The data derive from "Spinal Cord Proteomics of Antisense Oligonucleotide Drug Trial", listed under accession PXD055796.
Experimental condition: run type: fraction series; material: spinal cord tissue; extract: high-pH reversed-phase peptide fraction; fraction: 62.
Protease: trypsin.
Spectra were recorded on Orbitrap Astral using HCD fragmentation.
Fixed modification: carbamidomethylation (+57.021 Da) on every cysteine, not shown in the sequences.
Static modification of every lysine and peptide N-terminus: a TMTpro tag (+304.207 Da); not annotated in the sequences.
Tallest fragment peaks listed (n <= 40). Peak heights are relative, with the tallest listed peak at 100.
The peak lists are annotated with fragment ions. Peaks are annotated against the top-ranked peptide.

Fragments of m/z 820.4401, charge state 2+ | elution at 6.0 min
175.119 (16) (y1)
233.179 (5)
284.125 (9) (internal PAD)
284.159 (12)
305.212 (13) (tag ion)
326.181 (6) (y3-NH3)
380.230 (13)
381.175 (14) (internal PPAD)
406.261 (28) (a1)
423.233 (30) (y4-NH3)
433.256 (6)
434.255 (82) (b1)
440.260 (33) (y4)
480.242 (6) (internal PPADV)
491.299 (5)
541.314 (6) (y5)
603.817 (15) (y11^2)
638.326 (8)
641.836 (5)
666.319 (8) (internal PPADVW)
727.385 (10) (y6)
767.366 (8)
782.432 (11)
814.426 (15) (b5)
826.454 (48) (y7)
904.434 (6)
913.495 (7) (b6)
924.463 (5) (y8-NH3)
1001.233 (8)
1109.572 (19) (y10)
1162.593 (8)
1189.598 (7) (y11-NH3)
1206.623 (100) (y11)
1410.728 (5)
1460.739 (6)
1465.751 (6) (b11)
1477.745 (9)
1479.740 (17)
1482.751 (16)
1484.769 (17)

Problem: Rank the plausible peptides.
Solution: EPPADVWTPPAR
Probability: 0.99

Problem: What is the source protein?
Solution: E3 ubiquitin/ISG15 ligase TRIM25 (TRIM25, Q14258), residues 84 to 95.

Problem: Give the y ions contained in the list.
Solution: y1, y4, y5, y6, y7, y10 and y11.

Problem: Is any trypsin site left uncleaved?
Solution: There are none.